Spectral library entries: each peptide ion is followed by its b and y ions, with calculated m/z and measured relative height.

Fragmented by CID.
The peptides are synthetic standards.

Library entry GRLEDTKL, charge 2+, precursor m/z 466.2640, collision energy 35
214.130/1 = b(2)|260.197/3 = y(2)|327.214/2 = b(3)|
359.703/1 = y(6)(2+)|361.245/61 = y(3)|400.717/7 = b(7)(2+)|
456.257/7 = b(4)|571.283/100 = b(5)|672.331/34 = b(6)|
800.426/7 = b(7)

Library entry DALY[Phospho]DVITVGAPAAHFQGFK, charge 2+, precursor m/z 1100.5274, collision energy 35
351.203/2 = y(3)|543.185/4 = b(4)|626.330/4 = y(5)|
658.212/5 = b(5)|722.391/1 = y(14)(2+)|757.280/18 = b(6)|
763.389/4 = y(6)|771.925/5 = y(15)(2+)|829.438/2 = y(16)(2+)|
834.426/7 = y(7)|870.365/13 = b(7)|905.463/1 = y(8)|
950.953/2 = y(17)(2+)|953.940/11 = b(18)(2+)|971.412/8 = b(8)|
1002.516/53 = y(9)|1007.495/4 = y(18)(2+)|1027.475/3 = b(19)(2+)|
1043.014/9 = y(19)(2+)|1070.481/12 = b(9)|1073.553/22 = y(10)|
1127.502/3 = b(10)|1130.574/100 = y(11)|1198.539/6 = b(11)|
1229.643/14 = y(12)|1295.592/2 = b(12)|1330.690/31 = y(13)|
1443.774/11 = y(14)|1542.843/2 = y(15)|1574.725/2 = b(15)|
1657.870/1 = y(16)|1721.793/2 = b(16)|1849.852/2 = b(17)

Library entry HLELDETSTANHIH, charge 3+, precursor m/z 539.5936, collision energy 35
156.077/10 = y(1)|190.600/2 = b(3)(2+)|203.614/2 = y(3)(2+)|
251.150/45 = b(2)|260.635/5 = y(4)(2+)|269.161/16 = y(2)|
296.154/12 = y(5)(2+)|304.656/3 = b(5)(2+)|346.677/26 = y(6)(2+)|
369.177/11 = b(6)(2+)|380.193/13 = b(3)|390.193/54 = y(7)(2+)|
406.220/16 = y(3)|419.701/52 = b(7)(2+)|440.717/44 = y(8)(2+)|
493.277/23 = b(4)|505.239/33 = y(9)(2+)|513.741/7 = b(9)(2+)|
520.263/80 = y(4)|549.259/3 = b(10)(2+)|562.752/8 = y(10)(2+)|
591.300/82 = y(5)|606.281/2 = b(11)(2+)|608.304/55 = b(5)|
619.294/16 = y(11)(2+)|674.810/97 = b(12)(2+)|683.815/86 = y(12)(2+)|
692.347/78 = y(6)|731.352/93 = b(13)(2+)|737.346/100 = b(6)|
740.357/55 = y(13)(2+)|779.379/59 = y(7)|838.394/37 = b(7)|
880.427/11 = y(8)|925.426/13 = b(8)|1009.470/5 = y(9)|
1026.474/2 = b(9)|1097.511/3 = b(10)|1211.554/5 = b(11)

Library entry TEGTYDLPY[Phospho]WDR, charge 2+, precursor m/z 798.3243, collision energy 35
288.119/1 = b(3)|290.146/1 = y(2)|389.167/5 = b(4)|
476.225/3 = y(3)|522.713/1 = y(7)(2+)|552.230/3 = b(5)|
604.245/3 = y(8)(2+)|667.257/16 = b(6)|683.279/11 = y(10)(2+)|
719.255/3 = y(4)|747.800/3 = y(11)(2+)|780.341/40 = b(7)|
816.308/100 = y(5)|929.392/37 = y(6)|1044.419/32 = y(7)|
1120.423/1 = b(9)|1207.482/23 = y(8)|1306.503/2 = b(10)|
1308.530/3 = y(9)|1365.551/10 = y(10)|1421.530/3 = b(11)